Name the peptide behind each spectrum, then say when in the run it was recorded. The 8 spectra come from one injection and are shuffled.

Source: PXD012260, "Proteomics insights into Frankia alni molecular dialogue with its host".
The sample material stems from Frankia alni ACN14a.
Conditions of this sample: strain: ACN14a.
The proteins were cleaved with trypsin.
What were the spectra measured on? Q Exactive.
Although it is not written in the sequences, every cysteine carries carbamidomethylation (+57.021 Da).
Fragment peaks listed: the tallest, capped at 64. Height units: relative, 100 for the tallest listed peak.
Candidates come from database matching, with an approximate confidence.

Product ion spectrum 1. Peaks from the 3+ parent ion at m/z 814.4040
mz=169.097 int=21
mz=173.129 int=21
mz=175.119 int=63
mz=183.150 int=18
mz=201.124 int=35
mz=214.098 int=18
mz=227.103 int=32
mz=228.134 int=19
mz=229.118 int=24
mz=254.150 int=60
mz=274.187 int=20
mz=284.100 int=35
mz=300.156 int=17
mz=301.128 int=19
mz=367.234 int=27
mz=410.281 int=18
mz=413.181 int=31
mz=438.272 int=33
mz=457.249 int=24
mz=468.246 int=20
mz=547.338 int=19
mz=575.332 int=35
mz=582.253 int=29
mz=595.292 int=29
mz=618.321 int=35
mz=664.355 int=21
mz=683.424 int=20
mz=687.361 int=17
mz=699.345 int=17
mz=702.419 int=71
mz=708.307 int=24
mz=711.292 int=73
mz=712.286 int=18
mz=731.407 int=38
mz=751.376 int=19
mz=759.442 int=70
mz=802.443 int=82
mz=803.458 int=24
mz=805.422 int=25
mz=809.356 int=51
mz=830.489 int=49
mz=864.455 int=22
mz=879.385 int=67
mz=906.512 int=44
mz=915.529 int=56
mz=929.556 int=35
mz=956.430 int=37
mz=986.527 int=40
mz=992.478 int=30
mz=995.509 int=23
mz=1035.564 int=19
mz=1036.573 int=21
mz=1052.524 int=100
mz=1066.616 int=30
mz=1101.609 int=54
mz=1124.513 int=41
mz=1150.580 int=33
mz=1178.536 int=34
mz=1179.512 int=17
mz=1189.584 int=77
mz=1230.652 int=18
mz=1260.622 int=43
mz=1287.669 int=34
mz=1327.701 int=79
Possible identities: {"DHTEVEPALADLDEFGPPYVVK": "99%"}
Ions assigned: {"y3(2+)": 173.13, "internal LAD": 300.16, "internal PALAD": 468.25, "b5": 582.25, "y6": 702.42, "b6": 711.29, "y7": 759.44, "b8": 879.39, "y8": 906.51, "b9": 992.48, "y10": 1150.58, "b11": 1178.54}
Probably co-isolated: WNPEWLAITDQVR [z=2] - y1 175.12, y2 274.19, b2 301.13, y5 618.32, y6 731.41, y7 802.44, y8 915.53, y9 1101.61, y10 1230.65, y11 1327.70
RT: 56.6 min

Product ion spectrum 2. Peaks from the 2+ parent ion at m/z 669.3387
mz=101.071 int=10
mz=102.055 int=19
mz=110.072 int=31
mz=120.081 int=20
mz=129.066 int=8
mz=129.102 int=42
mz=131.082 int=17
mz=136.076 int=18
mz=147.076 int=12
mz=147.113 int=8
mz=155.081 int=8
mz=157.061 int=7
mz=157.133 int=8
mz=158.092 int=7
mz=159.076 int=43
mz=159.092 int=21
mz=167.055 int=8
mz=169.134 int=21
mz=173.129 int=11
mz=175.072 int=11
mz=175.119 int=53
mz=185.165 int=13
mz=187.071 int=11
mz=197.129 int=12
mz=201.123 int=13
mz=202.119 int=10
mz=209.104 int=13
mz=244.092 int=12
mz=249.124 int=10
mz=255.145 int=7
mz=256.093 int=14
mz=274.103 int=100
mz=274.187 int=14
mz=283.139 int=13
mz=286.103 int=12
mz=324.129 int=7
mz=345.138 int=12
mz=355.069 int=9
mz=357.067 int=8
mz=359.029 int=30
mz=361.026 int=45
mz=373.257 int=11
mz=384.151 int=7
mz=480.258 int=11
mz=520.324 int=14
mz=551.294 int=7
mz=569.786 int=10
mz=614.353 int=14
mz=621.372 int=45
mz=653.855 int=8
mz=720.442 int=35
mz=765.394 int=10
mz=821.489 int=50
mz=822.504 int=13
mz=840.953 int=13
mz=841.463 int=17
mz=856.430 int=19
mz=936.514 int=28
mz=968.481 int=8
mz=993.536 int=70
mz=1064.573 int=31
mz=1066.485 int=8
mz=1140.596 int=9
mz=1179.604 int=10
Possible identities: {"TGDAGDTVTFVVR": "99%"}
Ions assigned: {"internal AG-28": 101.07, "F immonium": 120.08, "internal AG": 129.07, "a2": 131.08, "y1-17": 158.09, "b2": 159.08, "internal TV-28": 173.13, "y1": 175.12, "internal DA": 187.07, "internal TV": 201.12, "internal GDA": 244.09, "internal TF": 249.12, "b3-18": 256.09, "b3": 274.10, "y2": 274.19, "b4": 345.14, "y3": 373.26, "b5-18": 384.15, "y4": 520.32, "y5": 621.37, "y6": 720.44, "y7": 821.49, "y8": 936.51, "y9": 993.54, "y10": 1064.57, "y11": 1179.60}
RT: 42.0 min

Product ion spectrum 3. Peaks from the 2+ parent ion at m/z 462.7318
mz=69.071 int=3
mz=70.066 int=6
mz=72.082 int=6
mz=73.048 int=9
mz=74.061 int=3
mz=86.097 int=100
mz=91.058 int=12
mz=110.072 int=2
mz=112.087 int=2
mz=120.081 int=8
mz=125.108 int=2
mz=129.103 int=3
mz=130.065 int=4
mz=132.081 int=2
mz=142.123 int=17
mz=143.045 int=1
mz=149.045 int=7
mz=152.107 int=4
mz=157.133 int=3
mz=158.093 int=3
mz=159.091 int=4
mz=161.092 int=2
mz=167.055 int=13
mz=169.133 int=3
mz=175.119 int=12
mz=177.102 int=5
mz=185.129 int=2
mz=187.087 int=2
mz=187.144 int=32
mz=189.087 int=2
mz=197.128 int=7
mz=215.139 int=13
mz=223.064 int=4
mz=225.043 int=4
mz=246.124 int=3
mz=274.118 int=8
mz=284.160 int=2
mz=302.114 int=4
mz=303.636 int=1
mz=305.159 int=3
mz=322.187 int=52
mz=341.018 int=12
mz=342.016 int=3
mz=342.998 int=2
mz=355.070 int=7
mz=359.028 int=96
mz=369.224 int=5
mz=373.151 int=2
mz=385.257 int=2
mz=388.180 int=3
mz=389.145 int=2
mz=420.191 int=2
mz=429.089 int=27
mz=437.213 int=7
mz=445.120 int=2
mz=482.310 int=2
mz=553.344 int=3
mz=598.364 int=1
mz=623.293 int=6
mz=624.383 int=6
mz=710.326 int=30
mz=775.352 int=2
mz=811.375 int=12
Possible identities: {"ITSWDFR": "99%"}
Ions assigned: {"T immonium": 74.06, "L/I immonium": 86.10, "R-17 immonium": 112.09, "F immonium": 120.08, "y1-17": 158.09, "W immonium": 159.09, "internal TS-28": 161.09, "y1": 175.12, "a2": 187.14, "internal TS": 189.09, "b2-18": 197.13, "b2": 215.14, "internal SW-28": 246.12, "internal SW": 274.12, "b3-18": 284.16, "internal WD": 302.11, "y4-17(2+)": 303.64, "y2-17": 305.16, "y2": 322.19, "internal SWD": 389.15, "y3-17": 420.19, "y3": 437.21, "y4": 623.29, "y5": 710.33, "y6": 811.38}
RT: 42.2 min

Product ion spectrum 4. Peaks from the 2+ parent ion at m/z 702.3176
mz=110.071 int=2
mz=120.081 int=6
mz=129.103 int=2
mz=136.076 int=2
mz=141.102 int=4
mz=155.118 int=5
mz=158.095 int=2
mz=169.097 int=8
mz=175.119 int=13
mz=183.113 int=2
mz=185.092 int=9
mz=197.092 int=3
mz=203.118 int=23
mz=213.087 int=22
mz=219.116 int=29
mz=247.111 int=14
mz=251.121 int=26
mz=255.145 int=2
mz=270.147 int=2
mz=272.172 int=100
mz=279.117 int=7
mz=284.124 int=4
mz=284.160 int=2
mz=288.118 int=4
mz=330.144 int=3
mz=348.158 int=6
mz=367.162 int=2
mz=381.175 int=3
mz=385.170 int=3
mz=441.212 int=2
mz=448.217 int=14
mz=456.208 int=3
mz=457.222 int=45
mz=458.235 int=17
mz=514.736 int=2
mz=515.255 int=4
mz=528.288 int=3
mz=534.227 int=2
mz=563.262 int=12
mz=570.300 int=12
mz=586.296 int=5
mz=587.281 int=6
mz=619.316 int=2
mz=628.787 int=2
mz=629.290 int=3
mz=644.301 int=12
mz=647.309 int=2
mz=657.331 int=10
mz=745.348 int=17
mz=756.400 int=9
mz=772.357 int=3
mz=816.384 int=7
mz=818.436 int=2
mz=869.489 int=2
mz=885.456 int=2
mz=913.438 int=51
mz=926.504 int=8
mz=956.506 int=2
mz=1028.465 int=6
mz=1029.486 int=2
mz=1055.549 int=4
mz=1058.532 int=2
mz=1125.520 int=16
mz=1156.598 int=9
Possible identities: {"FMPDPATGEPGER": "99%"}
Ions assigned: {"F immonium": 120.08, "internal PA-28": 141.10, "y1-17": 158.10, "internal PA": 169.10, "y1": 175.12, "internal PD-28": 185.09, "internal PD": 213.09, "a2": 251.12, "internal PAT": 270.15, "b2": 279.12, "internal DPA": 284.12, "internal TGE": 288.12, "internal PDPA": 381.18, "internal DPAT": 385.17, "y4-17": 441.21, "y9-18(2+)": 448.22, "internal PATGE": 456.21, "y9(2+)": 457.22, "y4": 458.24, "y10(2+)": 514.74, "y11(2+)": 563.26, "y5": 587.28, "y12(2+)": 628.79, "y6": 644.30, "y7": 745.35, "y8": 816.38, "y9": 913.44, "y10": 1028.47, "y11": 1125.52}
Probably co-isolated: M[+15.9949]VTEGLVAAGADPR [z=2] - b2 247.11, y2 272.17, b3 348.16, y5 515.26, b5 534.23, y6 586.30, b6 647.31, y7 657.33, y8 756.40, y9 869.49, y10 926.50, y11 1055.55, y12 1156.60
RT: 32.7 min

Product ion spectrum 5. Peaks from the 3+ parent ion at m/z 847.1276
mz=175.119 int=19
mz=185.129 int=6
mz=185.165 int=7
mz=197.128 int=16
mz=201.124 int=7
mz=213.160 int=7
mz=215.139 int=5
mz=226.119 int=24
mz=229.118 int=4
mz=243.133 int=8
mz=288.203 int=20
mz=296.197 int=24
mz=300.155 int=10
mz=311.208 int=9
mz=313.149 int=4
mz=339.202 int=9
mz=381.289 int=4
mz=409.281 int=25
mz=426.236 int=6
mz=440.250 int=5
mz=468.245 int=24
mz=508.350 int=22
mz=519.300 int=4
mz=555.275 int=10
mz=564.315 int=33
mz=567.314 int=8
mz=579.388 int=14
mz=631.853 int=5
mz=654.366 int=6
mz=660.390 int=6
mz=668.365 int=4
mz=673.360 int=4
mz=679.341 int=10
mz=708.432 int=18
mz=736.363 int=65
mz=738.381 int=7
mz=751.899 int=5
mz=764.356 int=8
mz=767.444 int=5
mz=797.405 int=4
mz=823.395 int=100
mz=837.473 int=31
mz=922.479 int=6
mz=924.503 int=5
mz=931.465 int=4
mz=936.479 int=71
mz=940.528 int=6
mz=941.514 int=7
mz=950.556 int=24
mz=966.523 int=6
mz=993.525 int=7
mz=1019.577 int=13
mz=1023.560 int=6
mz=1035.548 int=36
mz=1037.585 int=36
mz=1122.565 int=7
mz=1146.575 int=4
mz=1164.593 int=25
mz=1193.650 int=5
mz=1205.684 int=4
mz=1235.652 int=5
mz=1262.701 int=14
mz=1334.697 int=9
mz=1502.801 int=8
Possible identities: {"PVVLVAEELSPAGLEVLSGDFELR": "99%"}
Ions assigned: {"y1": 175.12, "internal VL-28": 185.17, "b2": 197.13, "internal LS": 201.12, "internal VL": 213.16, "internal EL-28": 215.14, "internal PAG": 226.12, "internal EV": 229.12, "internal EL": 243.13, "y2": 288.20, "b3": 296.20, "internal VAE": 300.16, "internal SPAG": 313.15, "internal PAGL": 339.20, "a4": 381.29, "b4": 409.28, "internal PAGLE": 468.25, "b5": 508.35, "y4": 564.32, "internal PAGLEV": 567.31, "b6": 579.39, "y5": 679.34, "b7": 708.43, "y6": 736.36, "y14(2+)": 751.90, "y7": 823.40, "b8": 837.47, "y8": 936.48, "b9": 950.56, "b10-18": 1019.58, "y9": 1035.55, "b10": 1037.59, "y10-18": 1146.58, "y10": 1164.59, "b12": 1205.68, "b13": 1262.70, "y12": 1334.70}
RT: 60.2 min

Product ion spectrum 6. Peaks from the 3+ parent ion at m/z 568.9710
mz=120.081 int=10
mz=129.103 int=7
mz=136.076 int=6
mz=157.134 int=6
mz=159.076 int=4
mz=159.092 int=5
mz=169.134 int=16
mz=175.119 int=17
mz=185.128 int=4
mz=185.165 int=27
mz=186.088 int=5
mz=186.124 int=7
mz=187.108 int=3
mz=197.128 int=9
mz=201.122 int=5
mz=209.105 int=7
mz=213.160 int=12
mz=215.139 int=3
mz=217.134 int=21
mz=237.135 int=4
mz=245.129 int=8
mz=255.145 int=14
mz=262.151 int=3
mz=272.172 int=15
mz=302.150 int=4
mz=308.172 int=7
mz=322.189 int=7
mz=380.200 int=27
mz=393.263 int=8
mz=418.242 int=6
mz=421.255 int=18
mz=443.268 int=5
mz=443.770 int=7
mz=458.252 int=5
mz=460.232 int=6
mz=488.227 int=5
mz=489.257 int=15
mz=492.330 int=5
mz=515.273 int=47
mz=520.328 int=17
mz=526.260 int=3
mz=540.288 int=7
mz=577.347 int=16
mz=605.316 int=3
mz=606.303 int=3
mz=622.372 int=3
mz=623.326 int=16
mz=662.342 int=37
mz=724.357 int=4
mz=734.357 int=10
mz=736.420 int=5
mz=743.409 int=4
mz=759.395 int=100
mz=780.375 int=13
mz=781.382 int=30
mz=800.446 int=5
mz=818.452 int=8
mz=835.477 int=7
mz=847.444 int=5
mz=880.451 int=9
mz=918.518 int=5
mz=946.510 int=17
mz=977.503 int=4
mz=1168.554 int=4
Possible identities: {"VLAHVGPSGQPFGWPR": "99%"}
Ions assigned: {"F immonium": 120.08, "internal LA-28": 157.13, "W immonium": 159.09, "y1": 175.12, "internal LA": 185.13, "a2": 185.17, "internal GQ": 186.09, "internal AH": 209.11, "b2": 213.16, "internal PF-28": 217.13, "internal HV": 237.14, "internal PF": 245.13, "y2-17": 255.15, "y2": 272.17, "internal PFG": 302.15, "internal AHV": 308.17, "internal LAH": 322.19, "y6(2+)": 380.20, "a4": 393.26, "b4": 421.26, "y3": 458.25, "internal PFGW": 488.23, "a5": 492.33, "y4": 515.27, "b5": 520.33, "b6": 577.35, "y5": 662.34, "y6": 759.40, "b9-18": 800.45, "b9": 818.45, "a10": 918.52, "b10": 946.51, "y11-17": 1168.55}
RT: 43.6 min

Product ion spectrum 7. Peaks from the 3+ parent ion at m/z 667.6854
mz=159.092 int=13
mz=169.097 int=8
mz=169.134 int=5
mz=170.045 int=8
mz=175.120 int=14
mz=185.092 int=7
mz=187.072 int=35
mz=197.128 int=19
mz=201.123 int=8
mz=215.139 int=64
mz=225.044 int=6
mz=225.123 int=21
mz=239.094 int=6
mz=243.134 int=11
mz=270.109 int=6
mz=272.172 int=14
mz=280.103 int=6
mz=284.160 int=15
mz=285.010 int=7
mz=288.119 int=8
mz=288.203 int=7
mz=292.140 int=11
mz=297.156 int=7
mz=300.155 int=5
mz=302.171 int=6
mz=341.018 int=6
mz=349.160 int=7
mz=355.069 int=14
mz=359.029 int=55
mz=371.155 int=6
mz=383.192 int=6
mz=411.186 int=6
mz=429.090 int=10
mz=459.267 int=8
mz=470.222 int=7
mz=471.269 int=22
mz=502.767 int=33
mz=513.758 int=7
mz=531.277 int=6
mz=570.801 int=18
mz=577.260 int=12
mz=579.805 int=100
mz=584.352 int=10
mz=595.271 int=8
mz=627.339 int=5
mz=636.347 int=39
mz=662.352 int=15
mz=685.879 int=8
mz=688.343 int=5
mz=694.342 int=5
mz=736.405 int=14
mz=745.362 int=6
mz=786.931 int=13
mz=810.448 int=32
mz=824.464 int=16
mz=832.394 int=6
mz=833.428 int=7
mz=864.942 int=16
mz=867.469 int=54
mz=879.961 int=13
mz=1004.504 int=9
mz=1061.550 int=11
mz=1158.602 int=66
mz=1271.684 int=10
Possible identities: {"ELGETTVLPGHGPELPAAGR": "99%"}
Ions assigned: {"internal PA": 169.10, "y1": 175.12, "internal GE": 187.07, "internal TV": 201.12, "a2": 215.14, "b2-18": 225.12, "b2": 243.13, "internal GET-18": 270.11, "internal TTV-18": 284.16, "internal GET": 288.12, "internal PGH": 292.14, "internal PAAG": 297.16, "b3": 300.16, "internal TTV": 302.17, "internal PGHG": 349.16, "b4-18": 411.19, "y5": 471.27, "y10(2+)": 502.77, "y11(2+)": 531.28, "y12-18(2+)": 570.80, "y12(2+)": 579.81, "y6": 584.35, "y13-18(2+)": 627.34, "y13(2+)": 636.35, "y14(2+)": 685.88, "y15(2+)": 736.41, "y16(2+)": 786.93, "y8": 810.45, "y9": 867.47, "y18(2+)": 879.96, "y11": 1061.55, "y12": 1158.60, "y13": 1271.68}
RT: 41.4 min

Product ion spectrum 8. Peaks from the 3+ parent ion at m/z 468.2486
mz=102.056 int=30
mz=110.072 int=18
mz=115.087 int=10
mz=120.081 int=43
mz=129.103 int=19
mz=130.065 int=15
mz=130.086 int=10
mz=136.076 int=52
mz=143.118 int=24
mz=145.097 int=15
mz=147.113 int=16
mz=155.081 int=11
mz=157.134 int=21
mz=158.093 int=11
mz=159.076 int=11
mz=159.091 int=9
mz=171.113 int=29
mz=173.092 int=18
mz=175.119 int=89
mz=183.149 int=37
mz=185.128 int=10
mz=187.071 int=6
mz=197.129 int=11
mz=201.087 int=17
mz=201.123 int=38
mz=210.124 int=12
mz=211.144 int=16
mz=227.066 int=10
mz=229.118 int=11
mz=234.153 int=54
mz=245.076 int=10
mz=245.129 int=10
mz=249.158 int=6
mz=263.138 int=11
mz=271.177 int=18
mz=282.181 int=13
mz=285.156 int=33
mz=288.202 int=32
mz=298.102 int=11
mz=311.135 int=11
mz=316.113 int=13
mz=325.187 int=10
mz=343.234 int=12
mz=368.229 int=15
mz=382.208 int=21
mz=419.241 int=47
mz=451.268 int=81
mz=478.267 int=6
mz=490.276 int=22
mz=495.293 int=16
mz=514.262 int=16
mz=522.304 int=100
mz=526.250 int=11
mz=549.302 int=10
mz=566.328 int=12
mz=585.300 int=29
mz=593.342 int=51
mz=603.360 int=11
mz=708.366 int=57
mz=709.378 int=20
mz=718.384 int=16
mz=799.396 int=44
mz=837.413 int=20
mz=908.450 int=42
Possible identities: {"VANPIAEDAAYLR": "99%"}
Ions assigned: {"E immonium": 102.06, "Y immonium": 136.08, "a2": 143.12, "internal IA-28": 157.13, "y1-17": 158.09, "internal DA-28": 159.08, "b2": 171.11, "internal AE-28": 173.09, "y1": 175.12, "internal PI-28": 183.15, "internal IA": 185.13, "internal DA": 187.07, "internal AE": 201.09, "internal PI": 211.14, "internal ED-18": 227.07, "internal ED": 245.08, "y2-17": 271.18, "internal PIA": 282.18, "b3": 285.16, "y2": 288.20, "internal AED-18": 298.10, "internal AED": 316.11, "internal NPI": 325.19, "b4": 382.21, "y3": 451.27, "b5-17": 478.27, "b5": 495.29, "y4": 522.30, "internal PIAED": 526.25, "b6-17": 549.30, "b6": 566.33, "y5": 593.34, "y6": 708.37, "y7": 837.41, "y8": 908.45}
RT: 47.4 min